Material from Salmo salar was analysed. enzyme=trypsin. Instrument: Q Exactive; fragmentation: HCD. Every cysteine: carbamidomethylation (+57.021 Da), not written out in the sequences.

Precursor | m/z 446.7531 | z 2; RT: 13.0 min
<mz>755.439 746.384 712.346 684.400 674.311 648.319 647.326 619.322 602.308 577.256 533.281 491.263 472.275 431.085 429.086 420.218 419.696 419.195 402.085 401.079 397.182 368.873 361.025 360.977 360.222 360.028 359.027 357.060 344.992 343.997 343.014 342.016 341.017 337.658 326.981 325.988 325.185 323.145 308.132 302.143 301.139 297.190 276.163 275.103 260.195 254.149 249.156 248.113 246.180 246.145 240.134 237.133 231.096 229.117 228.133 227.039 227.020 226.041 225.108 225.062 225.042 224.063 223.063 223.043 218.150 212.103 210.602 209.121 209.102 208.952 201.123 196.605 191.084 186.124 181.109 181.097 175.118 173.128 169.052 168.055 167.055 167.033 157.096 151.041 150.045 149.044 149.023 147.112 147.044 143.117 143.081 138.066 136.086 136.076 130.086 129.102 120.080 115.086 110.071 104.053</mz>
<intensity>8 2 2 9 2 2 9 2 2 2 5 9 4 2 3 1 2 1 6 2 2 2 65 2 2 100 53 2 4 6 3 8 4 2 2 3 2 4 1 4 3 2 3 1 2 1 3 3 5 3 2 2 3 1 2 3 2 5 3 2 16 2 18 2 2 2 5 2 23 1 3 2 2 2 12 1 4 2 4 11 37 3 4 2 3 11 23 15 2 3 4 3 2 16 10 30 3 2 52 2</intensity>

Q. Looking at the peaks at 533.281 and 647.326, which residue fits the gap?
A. The gap comes to 114.045. The residue that fits is asparagine (N), residue mass 114.043.

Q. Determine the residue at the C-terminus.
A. Lysine (K)

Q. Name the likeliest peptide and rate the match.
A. HAGGPLNVK - high

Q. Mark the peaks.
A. 110.07 [H immonium] | 129.10 [y(1)-18] | 130.09 [y(1)-17] | 147.11 [y(1)] | 181.11 [a(2)] | 209.10 [b(2)] | 210.60 [b(5)^2] | 212.10 [internal-GGP] | 246.18 [y(2)] | 248.11 [b(3)-18] | 323.15 [b(4)] | 325.19 [internal-PLN] | 360.22 [y(3)] | 533.28 [b(6)] | 647.33 [b(7)] | 684.40 [y(7)] | 755.44 [y(8)]

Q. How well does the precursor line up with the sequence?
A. Expected m/z 446.7536; deviation -1.1 ppm.

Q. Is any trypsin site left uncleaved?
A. None present.